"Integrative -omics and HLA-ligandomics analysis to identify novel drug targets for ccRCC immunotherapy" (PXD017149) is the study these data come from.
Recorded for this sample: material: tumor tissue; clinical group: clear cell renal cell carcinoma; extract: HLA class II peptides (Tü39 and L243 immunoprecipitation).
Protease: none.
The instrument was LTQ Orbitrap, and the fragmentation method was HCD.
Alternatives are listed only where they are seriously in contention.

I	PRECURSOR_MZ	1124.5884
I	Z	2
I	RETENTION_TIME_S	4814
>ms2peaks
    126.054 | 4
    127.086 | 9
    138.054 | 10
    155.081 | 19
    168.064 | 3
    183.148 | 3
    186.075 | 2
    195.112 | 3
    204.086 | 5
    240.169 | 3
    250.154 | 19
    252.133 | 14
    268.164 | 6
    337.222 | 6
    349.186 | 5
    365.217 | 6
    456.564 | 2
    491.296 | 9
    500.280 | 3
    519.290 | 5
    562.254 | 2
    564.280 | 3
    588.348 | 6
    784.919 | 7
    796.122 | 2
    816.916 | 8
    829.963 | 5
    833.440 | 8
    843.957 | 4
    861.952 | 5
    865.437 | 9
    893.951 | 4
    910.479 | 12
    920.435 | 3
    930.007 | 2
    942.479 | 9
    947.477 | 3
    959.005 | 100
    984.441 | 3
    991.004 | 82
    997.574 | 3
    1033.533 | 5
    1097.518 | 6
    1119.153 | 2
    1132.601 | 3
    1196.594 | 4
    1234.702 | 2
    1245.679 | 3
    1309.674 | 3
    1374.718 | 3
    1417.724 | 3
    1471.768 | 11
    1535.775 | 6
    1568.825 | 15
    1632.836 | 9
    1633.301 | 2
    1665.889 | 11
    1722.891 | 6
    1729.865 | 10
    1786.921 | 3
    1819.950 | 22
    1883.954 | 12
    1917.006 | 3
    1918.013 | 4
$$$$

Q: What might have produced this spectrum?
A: GPLPPGPPPEIVIYQELRM[Oxidation]E 0.99

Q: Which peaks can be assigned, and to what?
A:
- 127.09: a2
- 155.08: b2
- 195.11: internal-PP
- 240.17: a3
- 250.15: b3-H2O
- 252.13: internal-PPG
- 268.16: b3
- 337.22: a4
- 349.19: internal-PPGP
- 365.22: b4
- 491.30: a6
- 500.28: y4-CH4SO
- 519.29: b6
- 564.28: y4
- 784.92: y13-CH4SO++
- 816.92: y13++
- 833.44: y14-CH4SO++
- 861.95: y15-CH4SO++
- 865.44: y14++
- 893.95: y15++
- 910.48: y16-CH4SO++
- 942.48: y16++
- 959.01: y17-CH4SO++
- 984.44: y7
- 991.00: y17++
- 1033.53: y8-CH4SO
- 1097.52: y8
- 1132.60: y9-CH4SO
- 1196.59: y9
- 1245.68: y10-CH4SO
- 1309.67: y10
- 1374.72: y11-CH4SO
- 1471.77: y12-CH4SO
- 1535.78: y12
- 1568.83: y13-CH4SO
- 1632.84: y13
- 1722.89: y15-CH4SO
- 1729.87: y14
- 1819.95: y16-CH4SO
- 1883.95: y16
- 1917.01: y17-CH4SO
- 1918.01: y17-CH4SO 13C

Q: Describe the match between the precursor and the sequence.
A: Compared with the calculated m/z (1124.5877), the error amounts to +0.6 ppm.

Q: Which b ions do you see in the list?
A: b2, b3, b4 and b6.

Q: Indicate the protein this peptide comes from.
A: Prostaglandin reductase 1 (PTGR1, Q14914), residues 249 to 268.